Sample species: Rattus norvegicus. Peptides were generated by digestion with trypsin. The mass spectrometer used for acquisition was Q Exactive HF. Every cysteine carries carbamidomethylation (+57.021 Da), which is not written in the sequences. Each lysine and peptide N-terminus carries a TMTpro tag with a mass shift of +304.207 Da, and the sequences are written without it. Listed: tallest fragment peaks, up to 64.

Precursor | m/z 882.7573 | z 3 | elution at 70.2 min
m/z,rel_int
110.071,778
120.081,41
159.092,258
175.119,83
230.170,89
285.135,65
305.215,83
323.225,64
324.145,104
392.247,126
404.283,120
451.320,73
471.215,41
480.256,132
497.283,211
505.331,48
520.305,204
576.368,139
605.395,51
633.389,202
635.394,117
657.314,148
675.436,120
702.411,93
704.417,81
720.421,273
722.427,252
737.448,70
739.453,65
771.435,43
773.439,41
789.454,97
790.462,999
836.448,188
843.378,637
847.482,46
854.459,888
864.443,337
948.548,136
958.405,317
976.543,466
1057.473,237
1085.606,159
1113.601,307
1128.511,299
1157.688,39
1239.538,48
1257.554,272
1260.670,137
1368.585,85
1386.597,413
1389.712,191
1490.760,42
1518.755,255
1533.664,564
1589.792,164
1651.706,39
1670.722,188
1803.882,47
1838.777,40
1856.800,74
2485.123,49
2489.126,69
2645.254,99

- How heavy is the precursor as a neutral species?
  Taking the proton mass 1.00728 off the m/z and then multiplying by 3 gives 2645.250 Da.

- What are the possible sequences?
  VTAVDWHFEEAVDGECPPQR
P(correct): 0.99

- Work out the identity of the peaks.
  110.071 [H immonium], 120.081 [F immonium], 159.092 [W immonium], 175.119 [y1], 285.135 [HF internal], 305.215 [whole tag], 324.145 [WH internal], 404.283 [b1], 471.215 [WHF internal], 480.256 [y4-NH3], 497.283 [y4], 505.331 [b2], 576.368 [b3], 657.314 [y5], 675.436 [b4], 790.462 [b5], 843.378 [y7], 948.548 [a6], 958.405 [y8], 976.543 [b6], 1057.473 [y9], 1085.606 [a7], 1113.601 [b7], 1128.511 [y10], 1239.538 [y11-H2O], 1257.554 [y11], 1260.670 [b8], 1368.585 [y12-H2O], 1386.597 [y12], 1389.712 [b9], 1490.760 [a10], 1518.755 [b10], 1533.664 [y13], 1589.792 [b11], 1670.722 [y14], 1803.882 [b13], 1838.777 [y15-H2O], 1856.800 [y15]